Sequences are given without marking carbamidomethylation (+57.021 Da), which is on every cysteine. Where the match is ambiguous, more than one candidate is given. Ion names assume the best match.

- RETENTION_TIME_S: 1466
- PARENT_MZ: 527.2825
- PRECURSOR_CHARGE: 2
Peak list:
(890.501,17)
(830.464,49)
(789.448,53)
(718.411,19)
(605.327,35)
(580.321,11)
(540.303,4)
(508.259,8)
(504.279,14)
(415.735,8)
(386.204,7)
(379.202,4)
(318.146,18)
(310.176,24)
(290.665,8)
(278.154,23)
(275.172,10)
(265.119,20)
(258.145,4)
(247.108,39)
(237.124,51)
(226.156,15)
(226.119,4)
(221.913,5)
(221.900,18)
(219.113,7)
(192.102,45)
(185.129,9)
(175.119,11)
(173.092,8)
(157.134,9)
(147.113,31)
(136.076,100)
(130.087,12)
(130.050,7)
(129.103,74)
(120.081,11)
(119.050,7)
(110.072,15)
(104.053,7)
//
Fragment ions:
| m/z | ion |
|---|---|
| 129.103 | y1-H2O+ |
| 130.087 | y1-NH3+ |
| 136.076 | imm Y |
| 147.113 | y1+ |
| 157.134 | AL-CO internal |
| 173.092 | TA internal |
| 185.129 | AL internal |
| 237.124 | a2+ |
| 247.108 | b2-H2O+ |
| 258.145 | y2-NH3+ |
| 265.119 | b2+ |
| 275.172 | y2+ |
| 318.146 | b3-H2O+ |
| 386.204 | y3-NH3+ |
| 504.279 | y4+ |
| 605.327 | y5+ |
| 718.411 | y6+ |
| 789.448 | y7+ |
| 890.501 | y8+ |
Proposed sequence: YTALTTQQK (0.99)
Modifications: none
Elemental formula: C46H76N12O16
Precursor error: +0.2 ppm
Bond coverage: 7 of 8
Protein: Acyl-protein thioesterase 1 (LYPLA1, O75608)
Location: 127-135
Species: Homo sapiens
Order taken from the database: T6-Q7

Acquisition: Sample from Homo sapiens. Sample conditions: material: bladder tissue; method: LC-MS/MS, Q Exactive HF. Acquired with HCD fragmentation.